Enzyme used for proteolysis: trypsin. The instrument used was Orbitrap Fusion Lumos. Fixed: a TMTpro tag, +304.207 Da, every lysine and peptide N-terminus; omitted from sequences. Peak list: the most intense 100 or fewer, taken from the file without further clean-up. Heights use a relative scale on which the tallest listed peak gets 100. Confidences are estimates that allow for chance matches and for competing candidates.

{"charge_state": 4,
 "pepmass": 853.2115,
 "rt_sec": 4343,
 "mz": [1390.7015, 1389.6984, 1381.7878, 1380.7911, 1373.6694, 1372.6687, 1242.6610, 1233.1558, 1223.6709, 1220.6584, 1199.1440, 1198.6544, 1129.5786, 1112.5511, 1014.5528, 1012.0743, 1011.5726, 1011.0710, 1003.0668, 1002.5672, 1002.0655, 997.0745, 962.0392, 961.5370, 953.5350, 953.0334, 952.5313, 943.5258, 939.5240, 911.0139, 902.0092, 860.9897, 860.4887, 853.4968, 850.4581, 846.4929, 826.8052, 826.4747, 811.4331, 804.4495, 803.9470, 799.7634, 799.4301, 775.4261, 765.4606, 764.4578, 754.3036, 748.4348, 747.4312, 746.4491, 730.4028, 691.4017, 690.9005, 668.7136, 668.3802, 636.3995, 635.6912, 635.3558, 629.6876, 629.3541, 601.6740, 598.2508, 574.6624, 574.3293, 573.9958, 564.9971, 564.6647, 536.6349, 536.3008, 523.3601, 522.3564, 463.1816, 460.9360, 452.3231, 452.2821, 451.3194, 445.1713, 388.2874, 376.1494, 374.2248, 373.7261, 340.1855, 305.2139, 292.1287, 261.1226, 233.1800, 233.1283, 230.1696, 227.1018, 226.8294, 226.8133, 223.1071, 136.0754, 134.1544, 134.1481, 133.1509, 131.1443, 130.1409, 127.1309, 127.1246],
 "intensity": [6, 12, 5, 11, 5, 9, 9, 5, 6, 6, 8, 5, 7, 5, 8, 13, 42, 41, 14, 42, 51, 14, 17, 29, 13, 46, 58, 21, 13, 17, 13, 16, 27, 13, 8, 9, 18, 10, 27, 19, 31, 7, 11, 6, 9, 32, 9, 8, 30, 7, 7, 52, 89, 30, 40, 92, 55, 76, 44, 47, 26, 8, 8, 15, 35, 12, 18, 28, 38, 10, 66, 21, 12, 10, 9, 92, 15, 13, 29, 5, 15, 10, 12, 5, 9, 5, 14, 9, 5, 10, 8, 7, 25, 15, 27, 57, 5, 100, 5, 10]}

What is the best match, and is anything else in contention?
FIMDKHPEITTVPYDSYQNAK
Conf.: almost certain, 99%

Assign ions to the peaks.
- 127.1246: reporter ion
- 127.1309: reporter ion
- 130.1409: reporter ion
- 131.1443: reporter ion
- 133.1509: reporter ion
- 134.1481: reporter ion
- 134.1544: reporter ion
- 136.0754: Imm-Y
- 227.1018: PE internal
- 233.1283: PY-CO internal
- 261.1226: PY internal
- 292.1287: YQ internal
- 305.2139: tag ion
- 340.1855: PEI internal
- 376.1494: PYD internal
- 451.3194: y1+
- 452.2821: b1+
- 452.3231: y1+ iso1
- 460.9360: b6+++
- 463.1816: PYDS internal
- 522.3564: y2+
- 523.3601: y2+ iso1
- 536.3008: b8+++
- 536.6349: b8+++ iso1
- 573.9958: b9+++
- 574.3293: b9+++ iso1
- 574.6624: b9+++ iso2
- 636.3995: y3+
- 690.9005: b6++
- 691.4017: b6++ iso1
- 746.4491: y4-H2O+
- 747.4312: y4-NH3+
- 748.4348: y4-NH3+ iso1
- 754.3036: PYDSYQ internal
- 764.4578: y4+
- 765.4606: y4+ iso1
- 799.4301: b15+++
- 799.7634: b15+++ iso1
- 803.9470: b8++
- 804.4495: b8++ iso1
- 811.4331: b4+
- 860.4887: b9++
- 860.9897: b9++ iso1
- 902.0092: b10-H2O++
- 911.0139: b10++
- 952.5313: b11-H2O++
- 953.0334: b11-H2O++ iso1
- 953.5350: b11-H2O++ iso2
- 961.5370: b11++
- 962.0392: b11++ iso1
- 1002.0655: b12-H2O++
- 1002.5672: b12-H2O++ iso1
- 1003.0668: b12-H2O++ iso2
- 1011.0710: b12++
- 1011.5726: b12++ iso1
- 1012.0743: b12++ iso2
- 1014.5528: y6+
- 1112.5511: y7-NH3+
- 1129.5786: y7+
- 1233.1558: b16-H2O++
- 1372.6687: y9-NH3+
- 1373.6694: y9-NH3+ iso1
- 1380.7911: b6+
- 1381.7878: b6+ iso1
- 1389.6984: y9+
- 1390.7015: y9+ iso1

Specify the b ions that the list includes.
b1, b4, b6, b8, b9, b10, b11, b12 and b15.

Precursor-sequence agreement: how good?
The calculated m/z comes out at 853.2125, for an error of -1.2 ppm.

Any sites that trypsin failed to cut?
1 altogether: after K5.